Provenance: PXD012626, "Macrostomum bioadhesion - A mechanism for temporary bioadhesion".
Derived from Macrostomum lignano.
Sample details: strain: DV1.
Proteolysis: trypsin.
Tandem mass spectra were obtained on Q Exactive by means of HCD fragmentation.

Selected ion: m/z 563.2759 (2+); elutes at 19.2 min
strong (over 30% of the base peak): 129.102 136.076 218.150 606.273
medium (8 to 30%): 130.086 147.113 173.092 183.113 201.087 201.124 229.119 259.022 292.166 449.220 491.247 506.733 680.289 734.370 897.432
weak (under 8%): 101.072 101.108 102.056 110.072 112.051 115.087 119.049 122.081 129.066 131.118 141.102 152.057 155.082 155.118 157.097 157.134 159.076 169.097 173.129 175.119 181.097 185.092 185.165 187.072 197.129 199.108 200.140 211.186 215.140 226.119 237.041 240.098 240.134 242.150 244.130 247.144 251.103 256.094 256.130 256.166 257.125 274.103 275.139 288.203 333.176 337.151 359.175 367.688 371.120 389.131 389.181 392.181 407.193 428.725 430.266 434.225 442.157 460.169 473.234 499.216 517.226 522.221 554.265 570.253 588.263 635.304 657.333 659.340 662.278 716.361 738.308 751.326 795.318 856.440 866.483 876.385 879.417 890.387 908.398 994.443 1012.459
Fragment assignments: 147.113 [y1]; 218.150 [y2]; 333.176 [y3]; 434.225 [y4]; 491.247 [y5]; 606.273 [y6]; 734.370 [y7]; 367.688 [y7++]; 897.432 [y8]; 449.220 [y8++]; 1012.459 [y9]; 506.733 [y9++]; 229.119 [b2]; 392.181 [b3]; 635.304 [b5]; 908.398 [b8]; 129.102 [y1-H2O]; 130.086 [y1-NH3]; 200.140 [y2-H2O]; 473.234 [y5-H2O]; 588.263 [y6-H2O]; 716.361 [y7-H2O]; 359.175 [y7-NH3++]; 879.417 [y8-H2O]; 994.443 [y9-H2O]; 890.387 [b8-H2O]; 201.124 [a2]; 554.265 [prec-H2O++]; 159.076 [int. GT]; 187.072 [int. DA]; 244.130 [int. KD]; 256.094 [int. DGT-H2O]; 274.103 [int. DGT]; 292.166 [int. YK]; 389.131 [int. DGTD]; 407.193 [int. DYK]; 522.221 [int. DYKD]; 101.108 [immonium K]; 136.076 [immonium Y]
Rank 1: LDYKDGTDAK
P(correct): 99%
PTMs: none | Formula: C48H76N12O19 | Error: +2.0 ppm | Explained intensity: 71% | Backbone bonds with an ion: 9 of 9 | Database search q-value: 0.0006 | Precursor neutral mass: 1124.537 Da